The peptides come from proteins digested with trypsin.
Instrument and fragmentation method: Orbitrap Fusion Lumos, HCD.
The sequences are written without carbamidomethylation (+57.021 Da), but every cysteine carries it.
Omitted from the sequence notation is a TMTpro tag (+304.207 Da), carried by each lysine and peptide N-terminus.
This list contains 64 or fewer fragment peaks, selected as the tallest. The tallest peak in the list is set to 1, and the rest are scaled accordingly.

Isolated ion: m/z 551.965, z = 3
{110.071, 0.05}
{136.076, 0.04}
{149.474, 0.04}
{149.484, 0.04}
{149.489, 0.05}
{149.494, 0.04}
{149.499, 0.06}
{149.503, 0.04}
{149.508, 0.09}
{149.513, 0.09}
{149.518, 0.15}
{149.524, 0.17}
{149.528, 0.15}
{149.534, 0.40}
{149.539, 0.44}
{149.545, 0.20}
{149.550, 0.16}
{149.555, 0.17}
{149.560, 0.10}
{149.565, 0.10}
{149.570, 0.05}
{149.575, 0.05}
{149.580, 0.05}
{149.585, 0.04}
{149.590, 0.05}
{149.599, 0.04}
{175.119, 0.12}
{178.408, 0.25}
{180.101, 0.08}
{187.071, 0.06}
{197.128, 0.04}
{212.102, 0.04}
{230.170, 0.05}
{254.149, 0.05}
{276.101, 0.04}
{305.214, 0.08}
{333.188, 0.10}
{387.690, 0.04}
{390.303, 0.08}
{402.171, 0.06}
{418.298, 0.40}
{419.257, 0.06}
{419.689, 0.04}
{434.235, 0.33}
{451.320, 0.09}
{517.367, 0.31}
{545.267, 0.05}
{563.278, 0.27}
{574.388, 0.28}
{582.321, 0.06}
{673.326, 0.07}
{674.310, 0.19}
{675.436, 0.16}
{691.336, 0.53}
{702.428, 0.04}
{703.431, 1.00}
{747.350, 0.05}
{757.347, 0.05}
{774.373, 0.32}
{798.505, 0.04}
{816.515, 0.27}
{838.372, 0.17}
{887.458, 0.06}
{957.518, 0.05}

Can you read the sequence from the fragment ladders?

Converting the precursor at m/z 551.965 (3+) to neutral mass gives 1652.873 Da.

y ions in order from the C-terminus, measured from water plus a proton (19.018):
y1 175.119: +156.101 = R
y3 333.188: +158.069 = perhaps A + S, or G + T (order unknown)
y4 434.235: +101.047 = T
y5 563.278: +129.043 = E
y6 691.336: +128.058 = Q
y7 838.372: +147.036 = M(+15.99)
Whole peptide (MH+) minus the last y ion: 815.51 = a gap that this step does not resolve

We read the b series from the N-terminus, starting from a proton (1.007):
b1 418.298: +417.291 = L/I with the terminal +304.21
b2 517.367: +99.069 = V
b3 574.388: +57.021 = G
b4 703.431: +129.043 = E
b5 816.515: +113.084 = L/I

These singly charged ions give only part of the sequence: LVGELM(+15.99)QET[158.069]R. L stands for leucine or isoleucine, which have the same mass.

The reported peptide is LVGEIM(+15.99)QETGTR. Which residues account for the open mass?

158.069 = GT (calculated 158.069)
Its calculated mass is 1652.873 Da, and the precursor gives 1652.873.

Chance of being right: 0.99
Peak labels: [(175.119, "y1"), (333.188, "y3"), (434.235, "y4"), (563.278, "y5"), (691.336, "y6"), (838.372, "y7"), (419.689, "y7²⁺"), (418.298, "b1"), (517.367, "b2"), (574.388, "b3"), (703.431, "b4"), (816.515, "b5"), (545.267, "y5-H2O"), (673.326, "y6-H2O"), (674.310, "y6-NH3"), (774.373, "y7-CH4SO"), (387.690, "y7-CH4SO²⁺"), (887.458, "y8-CH4SO"), (798.505, "b5-H2O"), (390.303, "a1"), (675.436, "a4"), (187.071, "GE internal"), (276.101, "M(+15.99)Q internal"), (305.214, "intact tag")]